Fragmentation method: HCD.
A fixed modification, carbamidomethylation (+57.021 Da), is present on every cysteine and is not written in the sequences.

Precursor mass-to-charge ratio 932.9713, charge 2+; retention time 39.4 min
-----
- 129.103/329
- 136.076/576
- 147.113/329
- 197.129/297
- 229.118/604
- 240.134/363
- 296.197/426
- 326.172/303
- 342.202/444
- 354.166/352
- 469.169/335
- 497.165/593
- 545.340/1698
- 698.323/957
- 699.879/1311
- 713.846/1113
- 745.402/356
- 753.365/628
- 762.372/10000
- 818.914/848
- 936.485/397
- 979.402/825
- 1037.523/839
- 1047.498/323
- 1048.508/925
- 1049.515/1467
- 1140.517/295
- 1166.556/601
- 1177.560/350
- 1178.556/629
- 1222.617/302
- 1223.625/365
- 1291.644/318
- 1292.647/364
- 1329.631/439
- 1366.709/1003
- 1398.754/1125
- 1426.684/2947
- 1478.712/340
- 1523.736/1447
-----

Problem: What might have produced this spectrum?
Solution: {"LDLPPYETFEDLREK": 0.99}

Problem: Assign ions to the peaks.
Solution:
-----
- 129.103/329 y1-H2O
- 136.076/576 imm(Y)
- 147.113/329 y1
- 197.129/297 n/a
- 229.118/604 b2
- 240.134/363 n/a
- 296.197/426 n/a
- 326.172/303 internal DLP
- 342.202/444 b3
- 354.166/352 n/a
- 469.169/335 n/a
- 497.165/593 n/a
- 545.340/1698 y4
- 698.323/957 n/a
- 699.879/1311 n/a
- 713.846/1113 y11++
- 745.402/356 n/a
- 753.365/628 y12-H2O++
- 762.372/10000 y12++
- 818.914/848 y13++
- 936.485/397 y7
- 979.402/825 n/a
- 1037.523/839 y8
- 1047.498/323 n/a
- 1048.508/925 n/a
- 1049.515/1467 n/a
- 1140.517/295 n/a
- 1166.556/601 n/a
- 1177.560/350 n/a
- 1178.556/629 n/a
- 1222.617/302 n/a
- 1223.625/365 n/a
- 1291.644/318 n/a
- 1292.647/364 n/a
- 1329.631/439 y10
- 1366.709/1003 n/a
- 1398.754/1125 n/a
- 1426.684/2947 y11
- 1478.712/340 n/a
- 1523.736/1447 y12
-----